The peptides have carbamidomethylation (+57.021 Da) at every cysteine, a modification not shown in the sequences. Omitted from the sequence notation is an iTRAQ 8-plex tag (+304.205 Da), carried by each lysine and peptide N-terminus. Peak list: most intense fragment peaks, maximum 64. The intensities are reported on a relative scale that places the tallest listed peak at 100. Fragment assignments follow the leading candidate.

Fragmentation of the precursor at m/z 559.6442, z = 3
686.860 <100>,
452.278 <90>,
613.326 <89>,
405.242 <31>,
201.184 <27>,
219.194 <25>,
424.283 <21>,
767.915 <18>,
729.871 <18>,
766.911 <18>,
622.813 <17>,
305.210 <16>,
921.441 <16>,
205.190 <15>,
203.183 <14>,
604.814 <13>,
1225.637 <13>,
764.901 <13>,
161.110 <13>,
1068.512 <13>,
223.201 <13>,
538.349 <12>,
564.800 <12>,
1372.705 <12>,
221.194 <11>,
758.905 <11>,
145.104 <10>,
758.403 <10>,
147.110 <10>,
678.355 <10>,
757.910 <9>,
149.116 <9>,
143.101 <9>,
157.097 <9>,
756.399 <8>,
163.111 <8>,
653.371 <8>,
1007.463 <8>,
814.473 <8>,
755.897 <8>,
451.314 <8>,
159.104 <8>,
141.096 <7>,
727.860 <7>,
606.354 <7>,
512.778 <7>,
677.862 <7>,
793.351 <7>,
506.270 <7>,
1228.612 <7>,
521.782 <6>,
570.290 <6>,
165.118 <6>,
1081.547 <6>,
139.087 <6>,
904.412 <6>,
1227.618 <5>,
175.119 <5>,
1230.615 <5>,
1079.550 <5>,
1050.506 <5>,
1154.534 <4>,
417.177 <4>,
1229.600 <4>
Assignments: 305.210 [cleaved tag], 405.242 [y4++], 417.177 [internal-PGFD], 424.283 [a1], 451.314 [y1], 452.278 [b1], 512.778 [b6++], 538.349 [y2], 564.800 [y7++], 570.290 [b7++], 606.354 [b3], 613.326 [y8++], 653.371 [y3], 1225.637 [y8]
Best candidate: FPGFDRDSK - 0.99
Formula: C62[13C]14H117N19[15N]2O21 | Calculated monoisotopic mass: 1675.9143 Da | Explained intensity: 35% | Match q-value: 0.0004 | Source protein: Large ribosomal subunit protein uL18 C-terminal eukaryotes domain-containing protein (PTTT1_LOCUS2792, A0A8J9RYD6) | Taxon: Phaeodactylum tricornutum | Residues whose order the peaks leave open: F4-D5

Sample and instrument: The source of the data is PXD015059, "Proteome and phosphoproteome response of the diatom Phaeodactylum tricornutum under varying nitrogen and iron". Sample species: Phaeodactylum tricornutum. Recorded for this sample: material: cells. Cleavage enzyme: trypsin. Acquisition was done on LTQ Orbitrap Velos.